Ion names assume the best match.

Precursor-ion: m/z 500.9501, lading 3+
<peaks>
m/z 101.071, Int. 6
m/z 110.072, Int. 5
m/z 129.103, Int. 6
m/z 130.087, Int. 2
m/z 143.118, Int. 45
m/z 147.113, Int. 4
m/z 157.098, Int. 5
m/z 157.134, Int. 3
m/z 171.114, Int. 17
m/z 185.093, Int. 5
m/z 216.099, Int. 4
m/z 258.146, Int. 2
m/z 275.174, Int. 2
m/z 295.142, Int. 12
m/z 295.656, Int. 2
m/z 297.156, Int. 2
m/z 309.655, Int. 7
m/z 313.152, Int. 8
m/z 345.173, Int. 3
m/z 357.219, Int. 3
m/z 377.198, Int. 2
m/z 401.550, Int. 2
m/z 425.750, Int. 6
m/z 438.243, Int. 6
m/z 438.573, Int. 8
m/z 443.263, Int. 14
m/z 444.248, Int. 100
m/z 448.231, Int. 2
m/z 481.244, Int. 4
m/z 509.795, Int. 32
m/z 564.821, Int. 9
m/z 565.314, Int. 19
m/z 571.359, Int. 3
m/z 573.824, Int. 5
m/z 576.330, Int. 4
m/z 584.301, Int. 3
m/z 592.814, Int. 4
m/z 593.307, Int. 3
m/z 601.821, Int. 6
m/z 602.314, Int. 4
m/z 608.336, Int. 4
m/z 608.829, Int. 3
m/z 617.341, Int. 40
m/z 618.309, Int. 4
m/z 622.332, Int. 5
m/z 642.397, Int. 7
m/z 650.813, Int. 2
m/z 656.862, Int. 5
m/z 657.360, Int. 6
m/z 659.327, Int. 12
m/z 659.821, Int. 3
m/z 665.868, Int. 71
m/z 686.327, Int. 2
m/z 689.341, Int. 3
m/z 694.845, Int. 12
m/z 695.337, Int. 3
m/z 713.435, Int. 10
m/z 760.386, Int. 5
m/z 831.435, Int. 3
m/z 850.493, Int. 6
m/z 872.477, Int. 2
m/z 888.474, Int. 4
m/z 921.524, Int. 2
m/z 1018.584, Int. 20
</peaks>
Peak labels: y1 147.113 | y2 275.174 | y4 443.263 | y5 571.359 | y6 642.397 | y7 713.435 | y7^2 357.219 | y8 850.493 | y8^2 425.750 | y9 921.524 | y10 1018.584 | y10^2 509.795 | y11^2 573.824 | y12^2 617.341 | y13^2 665.868 | y13^3 444.248 | b2 171.114 | y1-H2O 129.103 | y1-NH3 130.087 | y2-NH3 258.146 | y11-NH3^2 565.314 | y12-H2O^2 608.336 | y12-NH3^2 608.829 | y13-H2O^2 656.862 | y13-NH3^2 657.360 | a2 143.118 | internal-PS-CO 157.098 | internal-PS 185.093 | internal-SQ 216.099 | internal-PSQ-H2O 295.142 | internal-QPA 297.156 | internal-PSQ 313.152 | internal-PAHA 377.198 | internal-PAHAA 448.231 | internal-PSQPA 481.244 | internal-PAHAAK 576.330 | Q immonium 101.071 | H immonium 110.072
Assignment: AVPSQPAHAAKPAQK
Confidence: confident
Modified residues: none
Formula: C66H109N21O19
Precursor mass error: +5.1 ppm
Matched intensity: 80%
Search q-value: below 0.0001
Protein match: Conserved domain protein (DVU_2326, Q729M4)
Organism: Nitratidesulfovibrio vulgaris
Observed mass: 1499.828 Da
Order not fixed by the main ion series: A1-V2, P12-A13

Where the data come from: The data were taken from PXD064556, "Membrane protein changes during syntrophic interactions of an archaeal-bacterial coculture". Species in the dataset: Nitratidesulfovibrio vulgaris str. Hildenborough and Methanococcus maripaludis S2. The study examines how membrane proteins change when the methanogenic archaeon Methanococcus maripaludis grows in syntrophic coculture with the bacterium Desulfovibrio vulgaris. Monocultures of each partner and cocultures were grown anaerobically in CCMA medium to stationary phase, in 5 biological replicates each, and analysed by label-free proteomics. Sample conditions: material: whole cells; medium: CCMA medium, anaerobic, 37 °C; time: stationary phase. Proteolytic enzyme: trypsin. Recorded with HCD fragmentation (instrument: Orbitrap Exploris 480).